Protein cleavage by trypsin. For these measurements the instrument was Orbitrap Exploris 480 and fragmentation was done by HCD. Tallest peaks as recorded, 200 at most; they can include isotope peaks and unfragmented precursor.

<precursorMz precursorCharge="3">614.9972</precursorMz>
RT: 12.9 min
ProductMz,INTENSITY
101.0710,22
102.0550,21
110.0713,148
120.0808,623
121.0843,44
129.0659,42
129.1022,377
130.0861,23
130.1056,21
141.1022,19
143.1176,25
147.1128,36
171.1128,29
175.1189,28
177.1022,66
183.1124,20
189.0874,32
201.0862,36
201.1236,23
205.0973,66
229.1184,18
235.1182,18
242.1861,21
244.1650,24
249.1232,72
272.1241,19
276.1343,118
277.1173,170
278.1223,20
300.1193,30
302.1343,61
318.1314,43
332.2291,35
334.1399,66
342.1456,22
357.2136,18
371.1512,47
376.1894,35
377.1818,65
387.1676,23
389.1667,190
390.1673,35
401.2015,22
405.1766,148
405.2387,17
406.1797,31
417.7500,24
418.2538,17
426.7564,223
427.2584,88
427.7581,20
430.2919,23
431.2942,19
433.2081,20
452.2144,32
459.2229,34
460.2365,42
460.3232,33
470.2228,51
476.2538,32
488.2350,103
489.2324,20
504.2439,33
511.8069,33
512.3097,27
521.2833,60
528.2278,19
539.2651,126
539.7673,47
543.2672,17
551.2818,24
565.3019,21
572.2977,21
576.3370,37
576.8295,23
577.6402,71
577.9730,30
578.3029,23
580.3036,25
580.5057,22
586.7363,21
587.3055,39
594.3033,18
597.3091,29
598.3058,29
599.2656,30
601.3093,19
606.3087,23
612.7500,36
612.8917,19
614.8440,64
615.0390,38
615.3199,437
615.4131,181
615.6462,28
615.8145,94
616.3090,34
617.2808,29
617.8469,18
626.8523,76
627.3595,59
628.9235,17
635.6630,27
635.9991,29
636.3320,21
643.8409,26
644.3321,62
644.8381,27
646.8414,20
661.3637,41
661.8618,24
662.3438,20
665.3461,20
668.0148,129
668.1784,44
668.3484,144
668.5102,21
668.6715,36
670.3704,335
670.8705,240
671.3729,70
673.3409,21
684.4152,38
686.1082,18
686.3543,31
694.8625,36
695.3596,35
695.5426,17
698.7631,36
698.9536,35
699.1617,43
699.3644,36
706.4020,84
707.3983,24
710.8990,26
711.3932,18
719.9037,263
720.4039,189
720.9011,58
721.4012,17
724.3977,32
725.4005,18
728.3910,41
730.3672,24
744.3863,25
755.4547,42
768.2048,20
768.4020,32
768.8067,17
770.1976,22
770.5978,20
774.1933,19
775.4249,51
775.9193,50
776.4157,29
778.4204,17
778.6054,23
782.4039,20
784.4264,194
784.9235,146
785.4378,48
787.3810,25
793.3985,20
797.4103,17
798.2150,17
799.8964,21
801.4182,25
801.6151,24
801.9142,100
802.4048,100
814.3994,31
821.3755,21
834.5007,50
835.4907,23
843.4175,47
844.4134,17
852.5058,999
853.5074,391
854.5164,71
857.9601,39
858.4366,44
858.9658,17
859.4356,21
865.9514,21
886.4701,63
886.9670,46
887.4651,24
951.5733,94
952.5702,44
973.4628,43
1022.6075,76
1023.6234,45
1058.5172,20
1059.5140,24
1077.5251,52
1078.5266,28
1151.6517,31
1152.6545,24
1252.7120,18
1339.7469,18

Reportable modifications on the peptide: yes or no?
Modifications to report: none.

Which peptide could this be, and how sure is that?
{"AGFEVSTEAVPASHKGKK": 0.99}

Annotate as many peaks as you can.
| m/z | ion |
|---|---|
| 101.07 | a(2) |
| 102.06 | imm E |
| 110.07 | imm H |
| 120.08 | imm F |
| 121.08 | imm F iso1 |
| 129.07 | b(2) |
| 129.10 | y(1)-H2O |
| 130.09 | y(1)-NH3 |
| 130.11 | y(1)-H2O iso1 |
| 143.12 | internal-AV-CO |
| 147.11 | y(1) |
| 171.11 | internal-AV |
| 177.10 | internal-GF-CO |
| 189.09 | internal-ST |
| 201.09 | internal-EA |
| 201.12 | internal-EV-CO |
| 205.10 | internal-GF |
| 229.12 | internal-EV |
| 249.12 | internal-FE-CO |
| 276.13 | b(3) |
| 277.12 | internal-FE |
| 278.12 | internal-FE iso1 |
| 300.12 | internal-STE-H2O |
| 302.13 | internal-TEA |
| 318.13 | internal-STE |
| 332.23 | y(3) |
| 334.14 | internal-GFE |
| 376.19 | internal-FEV |
| 377.18 | a(4) |
| 387.17 | b(4)-H2O |
| 389.17 | internal-STEA |
| 390.17 | internal-STEA iso1 |
| 401.20 | internal-TEAV |
| 405.18 | b(4) |
| 406.18 | b(4) iso1 |
| 417.75 | y(8)-H2O++ |
| 418.25 | y(8)-H2O++ iso1 |
| 426.76 | y(8)++ |
| 427.26 | y(8)++ iso1 |
| 427.76 | y(8)++ iso2 |
| 433.21 | internal-GFEV |
| 460.32 | y(4) |
| 476.25 | a(5) |
| 504.24 | b(5) |
| 511.81 | y(10)++ |
| 512.31 | y(10)++ iso1 |
| 521.28 | internal-PASHK |
| 578.30 | internal-PASHKG |
| 617.85 | y(12)-H2O++ |
| 626.85 | y(12)++ |
| 627.36 | y(12)++ iso1 |
| 661.36 | y(13)-H2O++ |
| 661.86 | y(13)-H2O++ iso1 |
| 670.37 | y(13)++ |
| 670.87 | y(13)++ iso1 |
| 671.37 | y(13)++ iso2 |
| 684.42 | y(6) |
| 710.90 | y(14)-H2O++ |
| 719.90 | y(14)++ |
| 720.40 | y(14)++ iso1 |
| 720.90 | y(14)++ iso2 |
| 721.40 | y(14)++ iso3 |
| 755.45 | y(7) |
| 775.42 | y(15)-H2O++ |
| 784.43 | y(15)++ |
| 784.92 | y(15)++ iso1 |
| 821.38 | b(8) |
| 834.50 | y(8)-H2O |
| 852.51 | y(8) |
| 853.51 | y(8) iso1 |
| 854.52 | y(8) iso2 |
| 857.96 | y(16)++ |
| 886.47 | y(17)++ |
| 886.97 | y(17)++ iso1 |
| 887.47 | y(17)++ iso2 |
| 951.57 | y(9) |
| 952.57 | y(9) iso1 |
| 973.46 | b(10)-H2O |
| 1022.61 | y(10) |
| 1151.65 | y(11) |
| 1152.65 | y(11) iso1 |
| 1252.71 | y(12) |

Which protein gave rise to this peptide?
MnmC-like methyltransferase domain-containing protein (Amuc_0693, B2UPZ5), residues 187 to 204.

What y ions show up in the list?
y1, y3, y4, y6, y7, y8, y9, y10, y11, y12, y13, y14, y15, y16 and y17.

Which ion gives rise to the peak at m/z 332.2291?
The peak at m/z 332.2291 belongs to y(3), i.e. the last 3 residues (GKK), charge 1+.